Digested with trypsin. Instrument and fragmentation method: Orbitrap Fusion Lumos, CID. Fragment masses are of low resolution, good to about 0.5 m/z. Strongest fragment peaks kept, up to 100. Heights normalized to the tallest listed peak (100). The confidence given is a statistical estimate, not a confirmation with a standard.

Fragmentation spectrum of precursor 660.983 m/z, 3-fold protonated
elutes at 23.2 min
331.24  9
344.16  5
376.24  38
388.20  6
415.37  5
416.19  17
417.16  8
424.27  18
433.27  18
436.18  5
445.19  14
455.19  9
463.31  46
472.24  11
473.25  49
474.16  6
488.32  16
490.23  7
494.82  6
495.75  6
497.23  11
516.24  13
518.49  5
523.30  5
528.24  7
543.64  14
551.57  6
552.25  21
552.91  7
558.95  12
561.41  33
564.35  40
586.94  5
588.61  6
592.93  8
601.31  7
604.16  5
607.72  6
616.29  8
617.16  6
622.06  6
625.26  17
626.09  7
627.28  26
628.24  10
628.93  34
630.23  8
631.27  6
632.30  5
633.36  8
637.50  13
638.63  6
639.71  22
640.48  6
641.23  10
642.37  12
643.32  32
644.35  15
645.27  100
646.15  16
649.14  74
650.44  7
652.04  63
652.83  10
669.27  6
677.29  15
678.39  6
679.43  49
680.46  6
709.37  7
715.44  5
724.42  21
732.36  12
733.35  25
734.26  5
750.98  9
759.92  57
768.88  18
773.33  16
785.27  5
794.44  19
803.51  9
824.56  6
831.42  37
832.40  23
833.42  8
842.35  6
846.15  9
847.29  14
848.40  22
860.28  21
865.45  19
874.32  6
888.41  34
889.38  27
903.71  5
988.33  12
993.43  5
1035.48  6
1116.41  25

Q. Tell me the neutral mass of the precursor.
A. 1979.927 Da, from (m/z − 1.00728) × 3.

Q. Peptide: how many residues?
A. A total of 15 residues.

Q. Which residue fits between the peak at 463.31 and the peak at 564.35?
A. It works out to 101.04, which fits threonine (T) (residue mass 101.05).

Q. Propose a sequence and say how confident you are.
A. VSEEAESQQQWDTSK(+229.16), probability 0.99

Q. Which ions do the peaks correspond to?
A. 376.24: y1 | 433.27: y5^2+ | 445.19: b4 | 463.31: y2 | 494.82: b9^2+ | 497.23: y6^2+ | 516.24: b5 | 558.95: b10^2+ | 561.41: y7^2+ | 564.35: y3 | 625.26: y8^2+ | 627.28: b6-H2O | 628.24: b6-H2O isotope | 645.27: b6 | 646.15: b6 isotope | 652.04: b11^2+ | 679.43: y4 | 680.46: y4 isotope | 709.37: b12^2+ | 732.36: b7 | 733.35: y10^2+ | 750.98: b13-H2O^2+ | 759.92: b13^2+ | 768.88: y11^2+ | 794.44: b14-H2O^2+ | 803.51: b14^2+ | 842.35: b8-H2O | 848.40: y5-NH3 | 860.28: b8 | 865.45: y5 | 988.33: b9 | 993.43: y6 | 1116.41: b10